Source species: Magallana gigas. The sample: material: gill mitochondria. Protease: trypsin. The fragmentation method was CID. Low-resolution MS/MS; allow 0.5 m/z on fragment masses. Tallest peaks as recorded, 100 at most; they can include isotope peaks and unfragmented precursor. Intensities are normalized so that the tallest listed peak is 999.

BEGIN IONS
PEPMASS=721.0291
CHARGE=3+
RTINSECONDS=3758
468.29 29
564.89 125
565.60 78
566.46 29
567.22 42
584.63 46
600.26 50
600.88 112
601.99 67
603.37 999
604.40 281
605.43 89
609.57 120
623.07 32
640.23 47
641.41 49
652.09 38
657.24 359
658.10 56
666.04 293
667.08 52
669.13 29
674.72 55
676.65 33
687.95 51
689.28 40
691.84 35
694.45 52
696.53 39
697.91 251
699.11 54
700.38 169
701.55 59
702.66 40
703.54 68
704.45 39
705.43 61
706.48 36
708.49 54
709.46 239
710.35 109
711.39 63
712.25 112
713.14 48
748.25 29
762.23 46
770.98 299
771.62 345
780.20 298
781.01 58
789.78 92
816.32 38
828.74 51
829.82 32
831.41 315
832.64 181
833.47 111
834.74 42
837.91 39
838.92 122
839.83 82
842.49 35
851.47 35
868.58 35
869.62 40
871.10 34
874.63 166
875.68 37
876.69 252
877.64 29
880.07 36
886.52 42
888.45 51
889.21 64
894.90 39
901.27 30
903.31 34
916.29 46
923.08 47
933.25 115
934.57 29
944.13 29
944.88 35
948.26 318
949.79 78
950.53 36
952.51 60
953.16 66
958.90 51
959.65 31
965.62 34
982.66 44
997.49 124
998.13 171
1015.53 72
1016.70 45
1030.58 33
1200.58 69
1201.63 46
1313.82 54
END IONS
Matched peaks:
ion	m/z
b9-H2O 2+	564.89
y5	603.37
y5 M+1	604.40
b10 2+	609.57
b11-H2O 2+ or b11-NH3 2+	657.24
b11 2+	666.04
y6-H2O	700.38
y6-H2O M+1	701.55
b6	712.25
b6 M+1	713.14
b13-H2O 2+	770.98
b13 2+	780.20
y13 2+	789.78
y7	831.41
y14 2+	838.92
b7	868.58
y9-H2O	997.49
y9	1015.53
y9 M+1	1016.70
Peptide matches:
#1 QEQVVQRYDALLDPMEAR, probability 99%
Modified residues: none
Precursor mass error: +1.0 ppm
Share of listed intensity explained: 42%
Protein match: Spectrin alpha chain (CGI_10025721, K1R401)
Precursor neutral mass: 2160.065 Da